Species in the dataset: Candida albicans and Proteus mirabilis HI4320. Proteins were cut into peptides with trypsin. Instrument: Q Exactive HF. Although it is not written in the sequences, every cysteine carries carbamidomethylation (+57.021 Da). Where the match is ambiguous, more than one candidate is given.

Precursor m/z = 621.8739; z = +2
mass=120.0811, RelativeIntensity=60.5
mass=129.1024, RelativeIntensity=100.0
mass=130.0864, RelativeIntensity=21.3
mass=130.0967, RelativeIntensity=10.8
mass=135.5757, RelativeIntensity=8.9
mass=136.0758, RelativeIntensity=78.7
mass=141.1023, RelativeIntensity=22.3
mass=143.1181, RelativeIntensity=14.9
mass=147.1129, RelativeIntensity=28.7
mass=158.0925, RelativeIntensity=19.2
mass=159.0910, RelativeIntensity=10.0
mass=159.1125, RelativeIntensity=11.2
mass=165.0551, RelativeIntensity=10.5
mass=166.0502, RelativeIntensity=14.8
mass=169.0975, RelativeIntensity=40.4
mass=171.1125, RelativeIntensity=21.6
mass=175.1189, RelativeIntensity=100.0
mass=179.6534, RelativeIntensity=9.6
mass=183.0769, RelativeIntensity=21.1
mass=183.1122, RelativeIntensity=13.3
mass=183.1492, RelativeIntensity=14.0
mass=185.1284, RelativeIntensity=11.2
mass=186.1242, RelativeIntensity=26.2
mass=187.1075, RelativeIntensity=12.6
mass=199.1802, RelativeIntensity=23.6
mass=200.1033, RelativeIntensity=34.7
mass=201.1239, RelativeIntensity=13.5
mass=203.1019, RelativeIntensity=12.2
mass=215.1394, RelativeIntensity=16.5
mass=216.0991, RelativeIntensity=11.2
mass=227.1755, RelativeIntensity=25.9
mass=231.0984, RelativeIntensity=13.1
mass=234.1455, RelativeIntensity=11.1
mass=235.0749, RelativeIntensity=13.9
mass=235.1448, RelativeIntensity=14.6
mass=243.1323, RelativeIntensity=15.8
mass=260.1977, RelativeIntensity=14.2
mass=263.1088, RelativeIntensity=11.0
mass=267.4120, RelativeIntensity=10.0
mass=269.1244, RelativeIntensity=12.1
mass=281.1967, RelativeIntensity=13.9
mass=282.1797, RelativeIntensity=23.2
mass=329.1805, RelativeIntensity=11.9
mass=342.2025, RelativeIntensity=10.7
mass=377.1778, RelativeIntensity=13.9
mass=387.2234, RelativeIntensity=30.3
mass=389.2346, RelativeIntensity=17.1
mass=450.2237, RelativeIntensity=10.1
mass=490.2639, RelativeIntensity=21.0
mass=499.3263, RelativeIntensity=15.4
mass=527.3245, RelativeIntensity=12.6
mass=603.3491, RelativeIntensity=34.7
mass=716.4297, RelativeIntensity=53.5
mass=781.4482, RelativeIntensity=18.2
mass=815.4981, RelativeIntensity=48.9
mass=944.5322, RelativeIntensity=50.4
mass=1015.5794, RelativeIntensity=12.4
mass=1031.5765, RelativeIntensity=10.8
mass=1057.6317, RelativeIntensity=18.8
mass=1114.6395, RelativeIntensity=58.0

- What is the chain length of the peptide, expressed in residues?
  11 amino acid residues.

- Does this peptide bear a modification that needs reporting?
  No, nothing to report.

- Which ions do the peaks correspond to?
  - y1+ +R, 175.1189
- y3+ +SD, 377.1778
- y4+ +L, 490.2639
- y5+ +L, 603.3491
- y6+ +L, 716.4297
- y7+ +V, 815.4981
- y8+ +E, 944.5322
- y9+ +I, 1057.6317
- y10+ +G, 1114.6395
- b2+ +KG, 186.1242
- b5+ +IEV, 527.3245
- y1-NH3+, 158.0925
- b2-NH3+, 169.0975
- b3-H2O+, 281.1967
- b3-NH3+, 282.1797
- a5+, 499.3263
- internal IEV, 342.2025

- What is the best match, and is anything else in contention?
  KGIEVLLLSDR
Estimated confidence: confident

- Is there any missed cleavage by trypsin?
  1 missed: after K1.